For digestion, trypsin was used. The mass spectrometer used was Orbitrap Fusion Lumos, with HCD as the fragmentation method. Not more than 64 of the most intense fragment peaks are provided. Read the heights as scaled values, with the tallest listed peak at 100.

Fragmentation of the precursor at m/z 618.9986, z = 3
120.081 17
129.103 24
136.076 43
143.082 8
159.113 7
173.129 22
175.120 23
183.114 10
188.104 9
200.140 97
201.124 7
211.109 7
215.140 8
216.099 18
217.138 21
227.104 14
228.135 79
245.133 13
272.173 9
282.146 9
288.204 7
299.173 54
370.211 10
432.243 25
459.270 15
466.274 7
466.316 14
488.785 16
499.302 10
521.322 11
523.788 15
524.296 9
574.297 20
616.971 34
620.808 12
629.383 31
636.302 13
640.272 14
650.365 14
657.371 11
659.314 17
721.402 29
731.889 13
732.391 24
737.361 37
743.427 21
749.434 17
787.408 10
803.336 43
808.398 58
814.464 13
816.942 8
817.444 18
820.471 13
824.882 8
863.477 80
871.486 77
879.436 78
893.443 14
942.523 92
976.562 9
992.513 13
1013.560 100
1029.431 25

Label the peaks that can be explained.
y1 +R = 175.120, y4 +NAV = 459.270, y5 +D = 574.297, y6 +Y = 737.361, y7 +A = 808.398, y8 +A = 879.436, y9 +I = 992.513, b4 = 466.316, b7 +PAD = 749.434, b8 +N = 863.477, b8++ = 432.243, b9 +I = 976.562, b9++ = 488.785, internal NIA = 299.173, internal NIAA = 370.211, imm Y = 136.076

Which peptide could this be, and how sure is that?
VRPLPADNIAAYDNAVR
Confidence in the match: firm, 99%
Alternative assignments: none

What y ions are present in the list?
y1, y4, y5, y6, y7, y8 and y9.

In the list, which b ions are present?
b4, b7, b8 and b9.